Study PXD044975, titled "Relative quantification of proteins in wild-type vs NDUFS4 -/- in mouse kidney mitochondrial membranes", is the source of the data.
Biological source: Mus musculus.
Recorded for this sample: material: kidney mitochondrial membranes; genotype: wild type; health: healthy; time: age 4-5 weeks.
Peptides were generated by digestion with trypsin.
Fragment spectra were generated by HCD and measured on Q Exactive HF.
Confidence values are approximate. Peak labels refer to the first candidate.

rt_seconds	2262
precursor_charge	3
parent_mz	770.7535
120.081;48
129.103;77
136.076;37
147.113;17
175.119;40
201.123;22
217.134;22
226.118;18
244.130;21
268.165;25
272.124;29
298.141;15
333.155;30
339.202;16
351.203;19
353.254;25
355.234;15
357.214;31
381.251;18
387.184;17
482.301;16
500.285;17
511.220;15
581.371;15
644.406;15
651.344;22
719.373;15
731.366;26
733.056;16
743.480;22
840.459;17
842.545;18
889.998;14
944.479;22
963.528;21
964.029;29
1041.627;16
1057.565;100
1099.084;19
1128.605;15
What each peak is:
| m/z | ion |
|---|---|
| 129.10 | y(1)-H2O |
| 120.08 | imm(F) |
| 272.12 | internal N(+0.98)GV |
| 964.03 | y(16) 2+ M+1 |
| 201.12 | a(2) |
| 743.48 | y(6) |
| 963.53 | y(16) 2+ |
| 1099.08 | y(19) 2+ |
| 842.55 | y(7) |
| 840.46 | y(14) 2+ |
| 147.11 | y(1) |
| 733.06 | y(19) 3+ |
| 644.41 | y(5) |
| 890.00 | y(15) 2+ |
Interpretation: IN(+0.98)GVFVDKEEHAQVVELVRK - high
Elemental formula: C103H168N28O32; Monoisotopic mass: 2309.2379 Da; Mass error: +0.3 ppm; Matched intensity: 37%; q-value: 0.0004; Taxon: Mus musculus; Stretches of unproven order: N2-V4, D7-Q13, E16-R19